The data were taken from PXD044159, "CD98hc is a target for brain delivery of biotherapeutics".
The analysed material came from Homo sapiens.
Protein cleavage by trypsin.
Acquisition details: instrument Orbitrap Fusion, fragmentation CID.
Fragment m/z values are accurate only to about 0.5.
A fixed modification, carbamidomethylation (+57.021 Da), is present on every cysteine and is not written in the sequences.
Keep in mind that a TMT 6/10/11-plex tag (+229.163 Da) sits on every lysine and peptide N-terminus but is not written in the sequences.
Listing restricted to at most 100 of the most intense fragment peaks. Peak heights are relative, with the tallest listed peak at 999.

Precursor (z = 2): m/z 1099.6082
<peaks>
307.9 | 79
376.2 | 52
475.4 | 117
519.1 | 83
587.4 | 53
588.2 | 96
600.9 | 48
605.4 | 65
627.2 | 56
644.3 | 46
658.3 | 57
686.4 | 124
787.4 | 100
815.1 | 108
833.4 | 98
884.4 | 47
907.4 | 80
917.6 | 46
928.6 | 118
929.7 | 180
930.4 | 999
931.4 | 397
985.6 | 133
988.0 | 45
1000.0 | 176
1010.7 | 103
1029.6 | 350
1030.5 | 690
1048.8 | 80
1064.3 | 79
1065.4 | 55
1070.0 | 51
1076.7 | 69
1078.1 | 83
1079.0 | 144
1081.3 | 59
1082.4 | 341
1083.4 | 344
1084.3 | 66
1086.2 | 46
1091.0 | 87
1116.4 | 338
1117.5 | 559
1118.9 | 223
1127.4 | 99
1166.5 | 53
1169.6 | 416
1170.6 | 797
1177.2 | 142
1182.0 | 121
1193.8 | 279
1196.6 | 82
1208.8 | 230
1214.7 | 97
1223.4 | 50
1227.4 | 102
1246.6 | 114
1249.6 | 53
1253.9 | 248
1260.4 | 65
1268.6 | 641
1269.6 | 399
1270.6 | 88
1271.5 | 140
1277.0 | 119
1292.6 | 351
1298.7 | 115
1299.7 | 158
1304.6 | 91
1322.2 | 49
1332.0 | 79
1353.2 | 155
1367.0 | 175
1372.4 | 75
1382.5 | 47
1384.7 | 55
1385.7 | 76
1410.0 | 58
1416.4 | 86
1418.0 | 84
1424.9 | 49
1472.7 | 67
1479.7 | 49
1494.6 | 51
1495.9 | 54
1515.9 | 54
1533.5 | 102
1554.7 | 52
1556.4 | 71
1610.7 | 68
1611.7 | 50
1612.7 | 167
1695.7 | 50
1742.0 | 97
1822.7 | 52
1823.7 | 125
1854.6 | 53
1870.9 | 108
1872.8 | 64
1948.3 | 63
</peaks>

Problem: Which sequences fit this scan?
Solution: VEEVEDVSPGPWGLVK
Estimated probability: 99%

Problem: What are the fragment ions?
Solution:
| m/z | ion |
|---|---|
| 376.2 | y1 |
| 475.4 | y2 |
| 588.2 | y3 |
| 928.6 | y6 |
| 985.6 | y7 |
| 1082.4 | y8 |
| 1169.6 | y9 |
| 1268.6 | y10 |
| 587.4 | b3 |
| 686.4 | b4 |
| 930.4 | b6 |
| 1029.6 | b7 |
| 1116.4 | b8 |
| 1610.7 | b13 |
| 1822.7 | b15 |
| 627.2 | y4-H2O |
| 1494.6 | y12-H2O |
| 658.3 | a4 |
| 787.4 | a5 |
| 931.4 | b6 iso1 |
| 1269.6 | y10 iso1 |

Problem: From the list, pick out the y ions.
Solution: y1, y2, y3, y6, y7, y8, y9 and y10.

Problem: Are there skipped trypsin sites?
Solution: No missed cleavages.

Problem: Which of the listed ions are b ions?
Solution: b3, b4, b6, b7, b8, b13 and b15.